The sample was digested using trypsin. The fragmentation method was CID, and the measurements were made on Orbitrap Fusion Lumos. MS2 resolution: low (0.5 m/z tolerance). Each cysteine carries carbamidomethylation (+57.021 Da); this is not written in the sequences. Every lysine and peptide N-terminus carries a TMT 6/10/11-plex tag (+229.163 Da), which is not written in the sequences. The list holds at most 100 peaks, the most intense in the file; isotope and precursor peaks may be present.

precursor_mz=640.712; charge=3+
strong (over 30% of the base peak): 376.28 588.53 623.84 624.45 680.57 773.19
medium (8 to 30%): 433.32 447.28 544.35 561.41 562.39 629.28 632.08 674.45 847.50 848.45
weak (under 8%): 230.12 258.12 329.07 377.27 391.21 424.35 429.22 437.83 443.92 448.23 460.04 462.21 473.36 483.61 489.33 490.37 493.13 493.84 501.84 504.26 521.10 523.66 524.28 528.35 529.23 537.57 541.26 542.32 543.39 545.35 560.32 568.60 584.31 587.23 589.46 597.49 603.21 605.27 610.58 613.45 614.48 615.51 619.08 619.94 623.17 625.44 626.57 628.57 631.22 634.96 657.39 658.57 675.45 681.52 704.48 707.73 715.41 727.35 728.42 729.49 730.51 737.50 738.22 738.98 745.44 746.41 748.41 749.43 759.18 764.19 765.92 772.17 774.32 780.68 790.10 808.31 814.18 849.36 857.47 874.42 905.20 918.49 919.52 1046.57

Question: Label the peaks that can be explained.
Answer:
376.28 → y1
447.28 → y2
561.41 → y3
674.45 → y4
745.44 → y5
874.42 → y6
501.84 → y7++
748.41 → b4
847.50 → b5
918.49 → b6
588.53 → b8++
623.84 → b9++
680.57 → b10++
737.50 → b11++
773.19 → b12++
544.35 → y3-NH3
657.39 → y4-NH3
504.26 → b2-H2O
730.51 → b4-H2O
377.27 → y1 isotope
448.23 → y2 isotope
545.35 → y3-NH3 isotope
562.39 → y3 isotope
658.57 → y4-NH3 isotope
675.45 → y4 isotope
746.41 → y5 isotope
749.43 → b4 isotope
919.52 → b6 isotope

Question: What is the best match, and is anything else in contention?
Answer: EYLIVAQEALNAK
Confidence: very strong, 99%